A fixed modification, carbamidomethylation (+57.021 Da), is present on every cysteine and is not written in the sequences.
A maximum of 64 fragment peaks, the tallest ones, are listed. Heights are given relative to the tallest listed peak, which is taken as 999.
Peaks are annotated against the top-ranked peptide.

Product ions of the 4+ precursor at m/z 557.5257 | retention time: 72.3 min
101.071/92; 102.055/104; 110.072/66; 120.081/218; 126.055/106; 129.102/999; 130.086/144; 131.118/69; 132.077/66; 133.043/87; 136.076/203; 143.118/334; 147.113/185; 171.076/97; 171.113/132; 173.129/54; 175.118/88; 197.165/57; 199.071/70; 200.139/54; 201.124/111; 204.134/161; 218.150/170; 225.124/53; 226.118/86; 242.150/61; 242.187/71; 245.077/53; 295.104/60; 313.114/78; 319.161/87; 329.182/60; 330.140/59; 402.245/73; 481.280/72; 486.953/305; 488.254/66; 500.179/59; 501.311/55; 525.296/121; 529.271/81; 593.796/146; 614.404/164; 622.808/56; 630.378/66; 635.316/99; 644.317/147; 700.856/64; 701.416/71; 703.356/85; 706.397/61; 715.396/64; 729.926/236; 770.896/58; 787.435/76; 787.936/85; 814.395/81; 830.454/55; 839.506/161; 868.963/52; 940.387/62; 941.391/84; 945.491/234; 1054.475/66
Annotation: 147.11 -> y1; 218.15 -> y2; 729.93 -> y12^2; 486.95 -> y12^3; 787.44 -> y13^2; 525.30 -> y13^3; 868.96 -> y14^2; 129.10 -> y1-H2O; 130.09 -> y1-NH3; 200.14 -> y2-H2O; 201.12 -> y2-NH3; 329.18 -> y3-H2O; 199.07 -> b2-H2O; 313.11 -> b3-H2O; 102.06 -> a1; 120.08 -> F immonium; 133.04 -> C(cam) immonium; 136.08 -> Y immonium; 787.94 -> y13^2+i
Best hit: ESNCYDPERVKNFLKEAK
Estimated confidence: 90%
Other possibilities: none
Modified residues: only the fixed ones; Formula: C96H151N27O32S; Calculated mass: 2226.0739 Da; Error: -0.1 ppm; Matched intensity: 45%; Bonds covered: 5 of 17; Taxon: Homo sapiens

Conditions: This sample is of Homo sapiens origin. Recorded for this sample: material: peripheral blood mononuclear cells; treatment: inflammatory stimulation plus dexamethasone; extract: nuclear proteins; method: Q Exactive LC-MS/MS. Proteins were proteolysed with trypsin. Note that fragmentation was by HCD.